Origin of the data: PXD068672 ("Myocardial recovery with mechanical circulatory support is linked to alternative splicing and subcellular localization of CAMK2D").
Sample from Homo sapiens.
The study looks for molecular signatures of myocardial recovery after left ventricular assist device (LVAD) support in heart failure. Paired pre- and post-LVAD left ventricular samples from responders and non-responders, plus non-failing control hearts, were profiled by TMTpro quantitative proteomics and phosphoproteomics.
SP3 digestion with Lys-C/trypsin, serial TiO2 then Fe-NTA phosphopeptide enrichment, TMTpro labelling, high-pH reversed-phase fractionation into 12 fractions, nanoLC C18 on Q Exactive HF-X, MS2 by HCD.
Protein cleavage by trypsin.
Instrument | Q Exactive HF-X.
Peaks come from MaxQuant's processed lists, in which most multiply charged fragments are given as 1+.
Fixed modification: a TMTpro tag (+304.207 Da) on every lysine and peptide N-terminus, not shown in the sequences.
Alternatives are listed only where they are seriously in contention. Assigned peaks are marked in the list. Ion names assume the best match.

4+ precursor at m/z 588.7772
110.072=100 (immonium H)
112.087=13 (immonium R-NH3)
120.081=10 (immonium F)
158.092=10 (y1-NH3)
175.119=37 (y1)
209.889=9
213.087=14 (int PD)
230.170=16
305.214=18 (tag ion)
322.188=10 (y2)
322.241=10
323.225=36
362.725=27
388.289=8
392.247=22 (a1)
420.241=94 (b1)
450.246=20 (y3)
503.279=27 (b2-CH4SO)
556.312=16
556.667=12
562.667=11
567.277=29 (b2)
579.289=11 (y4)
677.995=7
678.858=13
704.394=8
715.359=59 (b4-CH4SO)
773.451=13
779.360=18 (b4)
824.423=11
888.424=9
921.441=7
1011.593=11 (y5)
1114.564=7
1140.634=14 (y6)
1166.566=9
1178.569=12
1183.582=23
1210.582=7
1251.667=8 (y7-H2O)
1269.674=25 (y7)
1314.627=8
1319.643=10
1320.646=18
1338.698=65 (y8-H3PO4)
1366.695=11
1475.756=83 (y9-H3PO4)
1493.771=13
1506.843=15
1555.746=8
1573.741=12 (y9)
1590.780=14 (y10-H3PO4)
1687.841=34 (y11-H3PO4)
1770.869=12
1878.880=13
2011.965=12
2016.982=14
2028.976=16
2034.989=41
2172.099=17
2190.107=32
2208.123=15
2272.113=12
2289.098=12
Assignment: DM[+15.9949]PDHS[+79.9663]EEKEQFR - 0.99
Monoisotopic mass: 2351.0750 Da
Precursor error: +2.0 ppm
Intensity explained: 58%
Source protein: Cardiomyopathy-associated protein 5 (CMYA5, Q8N3K9)
Taxon: Homo sapiens
Measured neutral mass: 2351.080 Da